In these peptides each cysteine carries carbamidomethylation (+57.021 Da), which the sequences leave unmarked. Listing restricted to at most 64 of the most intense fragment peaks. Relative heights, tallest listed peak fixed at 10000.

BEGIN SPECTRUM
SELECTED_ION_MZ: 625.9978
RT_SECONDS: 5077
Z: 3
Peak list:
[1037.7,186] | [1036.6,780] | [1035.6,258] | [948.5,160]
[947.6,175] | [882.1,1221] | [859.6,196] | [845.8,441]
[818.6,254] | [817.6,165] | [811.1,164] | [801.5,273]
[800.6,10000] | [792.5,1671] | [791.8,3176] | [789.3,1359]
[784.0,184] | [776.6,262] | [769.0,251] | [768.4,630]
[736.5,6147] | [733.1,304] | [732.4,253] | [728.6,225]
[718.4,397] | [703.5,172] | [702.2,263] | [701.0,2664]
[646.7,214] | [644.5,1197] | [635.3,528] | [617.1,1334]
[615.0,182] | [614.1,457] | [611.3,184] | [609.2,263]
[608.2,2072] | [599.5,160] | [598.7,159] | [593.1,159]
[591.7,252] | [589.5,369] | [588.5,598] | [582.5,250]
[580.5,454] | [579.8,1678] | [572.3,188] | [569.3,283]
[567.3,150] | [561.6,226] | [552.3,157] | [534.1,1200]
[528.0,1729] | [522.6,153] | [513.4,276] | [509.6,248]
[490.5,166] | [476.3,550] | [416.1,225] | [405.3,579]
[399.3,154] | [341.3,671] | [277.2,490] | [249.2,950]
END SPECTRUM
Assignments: 776.6 -> y6, 579.8 -> y10++, 644.5 -> y11++, 701.0 -> y12++, 736.5 -> y13++, 800.6 -> y14++, 534.1 -> y14+++, 882.1 -> y15++, 277.2 -> b2, 405.3 -> b3, 476.3 -> b4, 718.4 -> b6, 249.2 -> a2, 791.8 -> y14-H2O++ or y14-NH3++
First choice: LYQALEPLGDSKLDWK 99%
Calculated monoisotopic mass: 1874.9778 Da; Intensity explained: 60%; Bonds covered: 7 of 15; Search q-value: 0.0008; Species: Staphylococcus aureus; Neutral mass: 1874.972 Da; Order not shown by the fragments: P7-D10, S11-K16

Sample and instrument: The sample analysed here came from Staphylococcus aureus subsp. aureus str. Newman. Enzyme: trypsin. Method used for fragmentation: CID. Fragment masses are of low resolution, good to about 0.5 m/z.